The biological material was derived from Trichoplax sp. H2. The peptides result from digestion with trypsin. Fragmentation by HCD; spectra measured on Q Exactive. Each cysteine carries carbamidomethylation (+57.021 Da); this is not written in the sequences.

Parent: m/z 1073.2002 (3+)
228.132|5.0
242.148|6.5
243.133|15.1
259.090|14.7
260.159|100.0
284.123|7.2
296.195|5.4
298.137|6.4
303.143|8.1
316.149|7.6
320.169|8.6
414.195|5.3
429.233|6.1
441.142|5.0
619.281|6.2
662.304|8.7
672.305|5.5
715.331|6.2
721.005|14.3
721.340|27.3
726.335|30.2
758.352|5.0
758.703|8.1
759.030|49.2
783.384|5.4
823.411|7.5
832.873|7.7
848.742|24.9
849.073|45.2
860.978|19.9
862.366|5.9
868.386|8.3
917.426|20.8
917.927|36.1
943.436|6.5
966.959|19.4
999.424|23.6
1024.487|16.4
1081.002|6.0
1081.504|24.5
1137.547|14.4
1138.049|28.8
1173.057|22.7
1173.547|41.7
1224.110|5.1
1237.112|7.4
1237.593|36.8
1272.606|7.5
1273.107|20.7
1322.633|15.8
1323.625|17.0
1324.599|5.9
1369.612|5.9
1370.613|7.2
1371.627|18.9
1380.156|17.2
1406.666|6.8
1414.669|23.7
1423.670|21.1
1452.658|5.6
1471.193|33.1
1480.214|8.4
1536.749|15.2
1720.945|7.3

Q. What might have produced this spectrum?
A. YRPSDENHPQVQPDAVVNNLAQAVDSILQ
Match confidence: 99%
Close rivals: none close

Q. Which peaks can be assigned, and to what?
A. 242.148: y2-H2O+ | 243.133: y2-NH3+ | 260.159: y2+ | 284.123: int PDA | 298.137: int DSI-H2O | 303.143: b2-NH3+ | 316.149: int DSI | 320.169: b2+ | 414.195: int QAVD | 429.233: int DSIL | 619.281: b5+ | 662.304: b11++ | 726.335: b12++ | 862.366: b7+ | 917.426: b16++ | 917.927: b16++ isotope | 966.959: b17++ | 999.424: b8+ | 1081.002: b19++ | 1137.547: b20++ | 1138.049: b20++ isotope | 1173.057: b21++ | 1272.606: b23++ | 1273.107: b23++ isotope | 1414.669: b26-NH3++ | 1471.193: b27-NH3++

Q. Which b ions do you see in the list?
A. b2, b5, b7, b8, b11, b12, b16, b17, b19, b20, b21 and b23.

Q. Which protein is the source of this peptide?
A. Phospholysine phosphohistidine inorganic pyrophosphate phosphatase (TRIADDRAFT_32553, B3SB13, Trichoplax adhaerens), residues 241 to 269.

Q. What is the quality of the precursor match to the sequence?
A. With a calculated m/z of 1073.2006, the error comes to -0.4 ppm.